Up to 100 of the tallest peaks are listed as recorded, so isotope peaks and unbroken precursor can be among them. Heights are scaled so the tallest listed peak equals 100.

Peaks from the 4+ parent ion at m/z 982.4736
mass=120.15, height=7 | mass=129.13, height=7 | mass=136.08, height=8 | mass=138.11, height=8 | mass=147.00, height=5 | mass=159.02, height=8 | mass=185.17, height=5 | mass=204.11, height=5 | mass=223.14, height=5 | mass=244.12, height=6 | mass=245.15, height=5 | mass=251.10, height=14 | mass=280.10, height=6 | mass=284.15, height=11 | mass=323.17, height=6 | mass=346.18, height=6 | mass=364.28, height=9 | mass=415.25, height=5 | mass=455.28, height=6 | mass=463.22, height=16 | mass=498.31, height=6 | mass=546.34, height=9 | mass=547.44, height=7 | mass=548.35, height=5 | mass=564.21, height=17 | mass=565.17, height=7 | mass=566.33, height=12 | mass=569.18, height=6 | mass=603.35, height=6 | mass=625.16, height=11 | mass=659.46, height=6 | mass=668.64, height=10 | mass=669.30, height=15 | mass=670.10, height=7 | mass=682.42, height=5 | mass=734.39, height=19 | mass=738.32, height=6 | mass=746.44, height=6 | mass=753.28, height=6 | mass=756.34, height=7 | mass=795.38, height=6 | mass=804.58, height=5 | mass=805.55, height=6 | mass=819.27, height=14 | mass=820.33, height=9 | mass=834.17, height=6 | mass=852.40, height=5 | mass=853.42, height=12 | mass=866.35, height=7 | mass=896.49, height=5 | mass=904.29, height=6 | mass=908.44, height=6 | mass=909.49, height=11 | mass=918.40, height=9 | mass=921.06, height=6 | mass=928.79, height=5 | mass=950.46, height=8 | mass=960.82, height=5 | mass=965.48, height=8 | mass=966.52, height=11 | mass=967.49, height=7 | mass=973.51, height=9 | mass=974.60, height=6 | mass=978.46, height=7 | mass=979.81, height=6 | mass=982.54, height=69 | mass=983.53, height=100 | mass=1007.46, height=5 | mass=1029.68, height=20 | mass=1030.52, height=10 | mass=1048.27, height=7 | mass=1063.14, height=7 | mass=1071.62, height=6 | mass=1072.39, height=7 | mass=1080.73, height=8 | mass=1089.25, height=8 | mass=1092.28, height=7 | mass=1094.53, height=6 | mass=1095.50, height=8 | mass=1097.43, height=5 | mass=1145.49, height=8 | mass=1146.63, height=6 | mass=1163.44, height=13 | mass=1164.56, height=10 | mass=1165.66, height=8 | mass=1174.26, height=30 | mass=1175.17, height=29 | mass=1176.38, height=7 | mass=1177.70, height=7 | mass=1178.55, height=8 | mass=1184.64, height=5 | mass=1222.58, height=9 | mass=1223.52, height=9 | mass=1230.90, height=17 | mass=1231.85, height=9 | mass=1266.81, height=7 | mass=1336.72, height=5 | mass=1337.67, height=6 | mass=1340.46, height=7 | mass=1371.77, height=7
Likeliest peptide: HLIVTPSGCGEQNMIGMTPTVIAVHYLDETEQWEK (99%)
Chemical formula: C172H268N44O55S3
Calculated mass: 3925.8689 Da
Intensity explained: 28%
Bond coverage: 16 of 34
Source protein: Complement C3 (C3, P01024)
Observed mass: 3925.865 Da
Order not fixed by the main ion series: H1-L2, P6-G8, M17-T18, P19-H25, Y26-E34
Assigned peaks: y1+ (147.00), y10+ (1340.46), y17++ (1029.68), y19++ (1145.49), y20++ (1174.26), y21++ (1230.90), b2+ (251.10), b3+ (364.28), b4+ (463.22), b5+ (564.21), b8+ (805.55), b9+ (908.44), b10+ (965.48), b11+ (1094.53), b12+ (1222.58), b13+ (1336.72), b13++ (669.30), b14++ (734.39), b16++ (819.27), y1-H2O+ (129.13), b3-H2O+ (346.18), b5-H2O+ (546.34), immonium Y (136.08), immonium W (159.02), b5+ isotope (565.17)

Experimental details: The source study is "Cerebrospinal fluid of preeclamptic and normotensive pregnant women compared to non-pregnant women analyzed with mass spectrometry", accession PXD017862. Sampled organism(s): Homo sapiens. Recorded for this sample: material: cerebrospinal fluid. The peptides result from digestion with trypsin. Spectra were recorded on Orbitrap Fusion Lumos using HCD fragmentation. Fragment masses are of low resolution, good to about 0.5 m/z.